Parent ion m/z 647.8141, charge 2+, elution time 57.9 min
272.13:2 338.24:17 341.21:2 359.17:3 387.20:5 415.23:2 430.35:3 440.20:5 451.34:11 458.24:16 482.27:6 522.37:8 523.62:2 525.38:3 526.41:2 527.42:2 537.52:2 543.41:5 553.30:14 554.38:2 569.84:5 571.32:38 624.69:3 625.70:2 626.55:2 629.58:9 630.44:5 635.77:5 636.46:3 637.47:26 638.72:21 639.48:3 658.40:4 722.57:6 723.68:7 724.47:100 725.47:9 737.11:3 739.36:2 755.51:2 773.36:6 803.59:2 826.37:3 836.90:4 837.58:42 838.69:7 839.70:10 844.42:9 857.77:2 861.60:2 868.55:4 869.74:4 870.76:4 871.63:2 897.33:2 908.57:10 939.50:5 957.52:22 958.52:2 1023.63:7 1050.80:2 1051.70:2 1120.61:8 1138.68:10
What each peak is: {"y2 +YR": 338.24, "y3 +I": 451.34, "y4 +A": 522.37, "y5 +D": 637.47, "y6 +S": 724.47, "y7 +I": 837.58, "y8 +A": 908.57, "y9 +D": 1023.63, "y10 +D": 1138.68, "y10^2": 569.84, "b4": 387.20, "b5 +A": 458.24, "b6 +I": 571.32, "b7 +S": 658.40, "b8 +D": 773.36, "b9 +A": 844.42, "b10 +I": 957.52, "b11 +Y": 1120.61, "b5-H2O": 440.20, "b6-H2O": 553.30, "b8-H2O": 755.51, "b9-H2O": 826.37, "b10-H2O": 939.50, "a4": 359.17, "a5": 430.35, "precursor-H2O^2": 638.72, "b6-H2O isotope": 554.38, "y6 isotope": 725.47, "y7 isotope": 838.69, "b10 isotope": 958.52}
Proposed sequence: GVDDAISDAIYR
Confidence: 99%
Other possibilities: none in contention
Calculated mass: 1293.6201 Da; Precursor error: -5.0 ppm; Share of listed intensity explained: 78%; Organism: Clostridioides difficile; Measured neutral mass: 1293.614 Da

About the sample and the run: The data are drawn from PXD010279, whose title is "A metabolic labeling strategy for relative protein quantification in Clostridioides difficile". The sample was sourced from Clostridioides difficile 630. Cytosolic protein from sonicated cells, 14N sample mixed 1:1 with 15N heavy standard, SDS-PAGE with 10 gel slices, in-gel trypsin digestion, iRT peptides; nanoLC C18 80 min gradient, LTQ Orbitrap Velos Pro, top-20 DDA. Sample conditions: strain: 630Δerm; material: cells; extract: cytosolic protein fraction; medium: brain heart infusion (BHI) complex medium; time: late exponential phase; internal standard: 15N-labelled cells grown on 15N-CDCM. Protease used: trypsin. These are CID spectra acquired on LTQ Orbitrap Velos. Fragment tolerance: 0.5 m/z.